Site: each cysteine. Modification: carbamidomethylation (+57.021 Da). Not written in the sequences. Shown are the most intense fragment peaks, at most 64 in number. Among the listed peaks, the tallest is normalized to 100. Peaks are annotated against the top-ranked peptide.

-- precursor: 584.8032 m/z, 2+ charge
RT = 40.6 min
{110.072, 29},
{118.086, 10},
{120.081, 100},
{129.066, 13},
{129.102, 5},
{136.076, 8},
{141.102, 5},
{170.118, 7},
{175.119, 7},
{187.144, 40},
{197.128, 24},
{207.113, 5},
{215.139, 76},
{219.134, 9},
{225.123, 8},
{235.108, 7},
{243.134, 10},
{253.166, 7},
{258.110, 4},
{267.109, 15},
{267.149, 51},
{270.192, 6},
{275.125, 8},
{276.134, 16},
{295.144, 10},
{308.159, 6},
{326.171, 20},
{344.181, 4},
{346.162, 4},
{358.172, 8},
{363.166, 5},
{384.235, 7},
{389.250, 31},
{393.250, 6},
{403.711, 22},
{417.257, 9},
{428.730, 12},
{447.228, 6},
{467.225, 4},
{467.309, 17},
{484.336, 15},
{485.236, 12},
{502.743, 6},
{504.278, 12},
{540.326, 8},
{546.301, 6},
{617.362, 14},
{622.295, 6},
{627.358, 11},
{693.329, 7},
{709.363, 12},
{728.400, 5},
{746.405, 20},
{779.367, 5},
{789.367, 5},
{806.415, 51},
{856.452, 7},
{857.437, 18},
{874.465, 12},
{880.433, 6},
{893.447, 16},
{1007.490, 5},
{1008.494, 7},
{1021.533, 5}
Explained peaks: 389.250 -> y2 +K(+114.04)K | 504.278 -> y3 +D | 617.362 -> y4 +L | 746.405 -> y5 +E | 874.465 -> y6 +Q | 1021.533 -> y7 +F | 295.144 -> b2 +FF | 129.102 -> y1-H2O | 728.400 -> y5-H2O | 856.452 -> y6-H2O | 857.437 -> y6-NH3 | 428.730 -> y6-H2O++ | 502.743 -> b7-H2O++ | 267.149 -> a2 | 120.081 -> imm. F
Top hit: FFQELDK(+114.04)K
Confidence: very likely
PTMs: a diglycine remnant of ubiquitin on K7; Molecular formula: C54H81N13O16; Backbone bonds with an ion: 6 of 7; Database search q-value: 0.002; Protein: Inorganic phosphate transporter (A0A0F7SEH5); Residues: 669-676; Protein's organism: Phaffia rhodozyma; Measured neutral mass: 1167.592 Da; Termini: one end was not made by the enzyme; Residues whose order the peaks leave open: K7-K8

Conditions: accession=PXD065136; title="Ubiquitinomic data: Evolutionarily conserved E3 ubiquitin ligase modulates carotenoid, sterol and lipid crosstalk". Species: Phaffia rhodozyma. Digestion was done with trypsin. Instrument: Q Exactive HF-X; fragmentation: HCD.